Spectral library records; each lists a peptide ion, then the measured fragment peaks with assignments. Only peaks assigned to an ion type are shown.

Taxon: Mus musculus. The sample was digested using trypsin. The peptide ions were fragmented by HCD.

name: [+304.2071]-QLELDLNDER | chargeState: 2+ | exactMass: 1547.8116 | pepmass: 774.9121
peak_mz,I(rel),annotation
157.109,13,y(1)-H2O
158.093,46,y(1)-NH3
175.119,315,y(1)
229.119,15,internal LD
286.151,32,y(2)-H2O
287.135,44,y(2)-NH3
304.162,1000,y(2)
305.215,37,whole tag
343.162,13,internal DLN
402.162,25,y(3)-NH3
405.279,41,a(1)
419.189,32,y(3)
433.274,229,b(1)
516.206,32,y(4)-NH3
518.363,22,a(2)
533.232,27,y(4)
546.358,98,b(2)
629.289,32,y(5)-NH3
646.316,640,y(5)
647.406,24,a(3)
675.401,211,b(3)
744.318,24,y(6)-NH3
760.490,13,a(4)
761.344,61,y(6)
765.909,65,prec-H2O²⁺
766.401,138,prec-NH3²⁺
788.485,99,b(4)
874.428,143,y(7)
903.512,505,b(5)
1003.470,90,y(8)
1016.597,82,b(6)
1116.554,189,y(9)
1130.640,50,b(7)
1228.645,32,b(8)-NH3
1245.668,462,b(8)
1374.706,78,b(9)
$$$$
How sure: 99%

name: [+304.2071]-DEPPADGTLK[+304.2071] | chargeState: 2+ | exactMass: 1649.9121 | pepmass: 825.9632
peak_mz,I(rel),annotation
284.124,24,internal PAD
305.214,98,whole tag
381.177,64,internal PPAD
420.241,603,b(1)
451.320,424,y(1)
503.299,26,y(7)²⁺
521.289,187,a(2)
549.284,807,b(2)
551.825,263,y(8)²⁺
564.404,114,y(2)
646.336,122,b(3)
665.450,44,y(3)
704.463,24,y(4)-H2O
722.473,716,y(4)
786.428,35,a(5)
814.426,75,b(5)
816.958,233,prec-H2O²⁺
837.499,139,y(5)
908.536,51,y(6)
911.440,28,b(6)-H2O
929.452,559,b(6)
986.477,35,b(7)
987.577,26,y(7)-H2O
1005.588,230,y(7)
1069.510,32,b(8)-H2O
1084.630,73,y(8)-H2O
1087.520,97,b(8)
1102.641,1000,y(8)
1172.608,36,a(9)
1182.597,42,b(9)-H2O
1200.606,134,b(9)
1213.673,154,y(9)-H2O
1231.685,185,y(9)
$$$$
How sure: 99%

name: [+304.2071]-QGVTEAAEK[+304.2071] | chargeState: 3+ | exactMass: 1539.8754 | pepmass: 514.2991
peak_mz,I(rel),annotation
143.081,65,internal AA
173.092,110,internal EA-CO
183.076,20,internal EA-H2O
201.087,149,internal EA
203.103,70,internal TE-CO
213.087,207,internal TE-H2O
226.164,26,y(1)²⁺
231.097,305,internal TE
272.124,29,internal EAA
281.680,174,y(2)-H2O²⁺
284.124,20,internal TEA-H2O
290.685,19,y(2)²⁺
302.135,108,internal TEA
305.214,64,whole tag
326.204,36,y(3)²⁺
373.171,18,internal TEAA
433.273,178,b(1)
451.320,979,y(1)
490.295,356,b(2)
561.369,121,a(3)
562.351,160,y(2)-H2O
580.363,1000,y(2)
589.363,906,b(3)
633.389,51,y(3)-H2O
651.400,754,y(3)
672.400,441,b(4)-H2O
690.411,383,b(4)
704.426,27,y(4)-H2O
722.437,282,y(4)
791.459,42,a(5)
801.443,51,b(5)-H2O
819.453,592,b(5)
833.470,28,y(5)-H2O
851.480,66,y(5)
890.491,253,b(6)
952.527,26,y(6)
961.527,76,b(7)
$$$$
How sure: 99%